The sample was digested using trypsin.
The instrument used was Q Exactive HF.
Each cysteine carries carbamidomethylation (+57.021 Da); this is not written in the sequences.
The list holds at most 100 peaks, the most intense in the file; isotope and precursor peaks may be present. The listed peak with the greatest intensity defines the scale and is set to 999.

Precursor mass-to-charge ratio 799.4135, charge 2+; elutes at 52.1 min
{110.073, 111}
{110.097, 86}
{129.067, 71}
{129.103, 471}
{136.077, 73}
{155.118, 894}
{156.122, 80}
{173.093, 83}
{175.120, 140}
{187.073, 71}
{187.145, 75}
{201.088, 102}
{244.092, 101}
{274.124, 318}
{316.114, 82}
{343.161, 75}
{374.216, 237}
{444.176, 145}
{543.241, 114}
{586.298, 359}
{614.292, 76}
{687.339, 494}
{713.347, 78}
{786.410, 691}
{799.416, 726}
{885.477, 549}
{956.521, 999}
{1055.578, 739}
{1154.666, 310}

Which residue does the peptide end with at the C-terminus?
R (arginine).

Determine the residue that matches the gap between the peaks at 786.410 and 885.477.
The gap comes to 99.067. The residue that fits is valine (V), residue mass 99.068.

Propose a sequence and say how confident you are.
GADAEVVAVVTPDQAR (firm, 99%)

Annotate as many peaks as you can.
b(2) (129.067), internal AE-CO (173.093), y(1) (175.120), internal AD (187.073), internal AE (201.088), b(3) (244.092), internal DAE (316.114), y(3) (374.216), b(5) (444.176), b(6) (543.241), y(5) (586.298), y(6) (687.339), b(8) (713.347), y(7) (786.410), parent 2+ (799.416), y(8) (885.477), y(9) (956.521), y(10) (1055.578), y(11) (1154.666)

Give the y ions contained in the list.
y1, y3, y5, y6, y7, y8, y9, y10 and y11.